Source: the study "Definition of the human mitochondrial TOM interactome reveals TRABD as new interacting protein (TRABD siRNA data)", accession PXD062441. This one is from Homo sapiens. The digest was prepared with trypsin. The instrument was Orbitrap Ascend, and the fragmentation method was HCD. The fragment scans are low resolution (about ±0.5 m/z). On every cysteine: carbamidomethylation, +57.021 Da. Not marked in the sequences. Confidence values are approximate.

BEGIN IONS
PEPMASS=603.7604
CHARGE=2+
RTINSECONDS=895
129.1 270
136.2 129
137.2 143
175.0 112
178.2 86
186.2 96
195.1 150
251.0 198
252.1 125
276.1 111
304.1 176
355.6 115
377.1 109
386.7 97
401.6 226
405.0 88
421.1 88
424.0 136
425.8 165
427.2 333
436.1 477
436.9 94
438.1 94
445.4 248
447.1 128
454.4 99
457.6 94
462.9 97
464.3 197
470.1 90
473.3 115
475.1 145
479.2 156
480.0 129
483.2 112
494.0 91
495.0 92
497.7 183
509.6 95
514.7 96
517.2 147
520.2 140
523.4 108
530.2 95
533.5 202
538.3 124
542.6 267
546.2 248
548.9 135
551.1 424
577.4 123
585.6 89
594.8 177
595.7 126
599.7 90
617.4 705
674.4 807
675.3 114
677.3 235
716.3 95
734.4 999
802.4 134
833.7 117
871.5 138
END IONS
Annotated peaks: {"immonium Y": 136.2, "a(2)+": 251.0, "y(4)+": 427.2, "y(8)++": 436.1, "b(4)+": 473.3, "b(5)+": 530.2, "p-H2O++": 594.8, "b(6)+": 617.4, "y(6)+": 677.3, "y(7)+": 734.4, "y(8)+": 871.5}
Interpretation: DYGHGSYGGQR[+10.0083] (confidence 99%)
Molecular formula: C44[13C]6H69N13[15N]4O18; Calculated mass: 1205.5089 Da; Mass error: -2.2 ppm; Matched intensity: 31%; Cleavages seen: 5 of 10; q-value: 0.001; Source protein: DBIRD complex subunit ZNF326 (ZNF326, Q5BKZ1); Residues: 37-47; Taxon: Homo sapiens; Precursor neutral mass: 1205.506 Da; Residues whose order the peaks leave open: D1-G3, G8-R11